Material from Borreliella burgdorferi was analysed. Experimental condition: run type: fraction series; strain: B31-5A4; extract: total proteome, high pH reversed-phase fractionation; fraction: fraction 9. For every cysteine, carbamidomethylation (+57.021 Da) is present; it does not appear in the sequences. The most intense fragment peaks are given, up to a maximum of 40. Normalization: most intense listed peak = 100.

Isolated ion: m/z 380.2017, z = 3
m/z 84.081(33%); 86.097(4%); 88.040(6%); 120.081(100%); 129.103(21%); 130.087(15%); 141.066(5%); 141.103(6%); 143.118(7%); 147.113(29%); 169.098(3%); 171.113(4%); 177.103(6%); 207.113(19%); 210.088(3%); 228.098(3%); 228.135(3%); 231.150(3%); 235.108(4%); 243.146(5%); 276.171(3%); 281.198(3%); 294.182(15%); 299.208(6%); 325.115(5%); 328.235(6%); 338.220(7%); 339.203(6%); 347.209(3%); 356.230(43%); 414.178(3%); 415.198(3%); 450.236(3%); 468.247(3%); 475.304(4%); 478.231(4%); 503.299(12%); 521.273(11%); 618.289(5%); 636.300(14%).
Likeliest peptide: KNIS[Phospho]IINEK
ID confidence: 0.99
Modifications: phosphorylation on S4
Molecular formula: C46H84N13O18P
Calculated monoisotopic mass: 1137.5795 Da
Cleavages seen: 3 of 8
Stretches of unproven order: K1-N2, S4-E8
Ion assignments:
m/z 84.081(33%) = immonium K-NH3; 86.097(4%) = immonium L/I; 88.040(6%) = n/a; 120.081(100%) = n/a; 129.103(21%) = y1-H2O; 130.087(15%) = y1-NH3; 141.066(5%) = n/a; 141.103(6%) = n/a; 143.118(7%) = n/a; 147.113(29%) = y1; 169.098(3%) = n/a; 171.113(4%) = n/a; 177.103(6%) = n/a; 207.113(19%) = n/a; 210.088(3%) = n/a; 228.098(3%) = n/a; 228.135(3%) = n/a; 231.150(3%) = n/a; 235.108(4%) = n/a; 243.146(5%) = b2; 276.171(3%) = n/a; 281.198(3%) = n/a; 294.182(15%) = n/a; 299.208(6%) = n/a; 325.115(5%) = n/a; 328.235(6%) = a3; 338.220(7%) = b3-H2O; 339.203(6%) = b3-NH3; 347.209(3%) = n/a; 356.230(43%) = b3; 414.178(3%) = n/a; 415.198(3%) = n/a; 450.236(3%) = n/a; 468.247(3%) = n/a; 475.304(4%) = n/a; 478.231(4%) = n/a; 503.299(12%) = n/a; 521.273(11%) = n/a; 618.289(5%) = n/a; 636.300(14%) = n/a.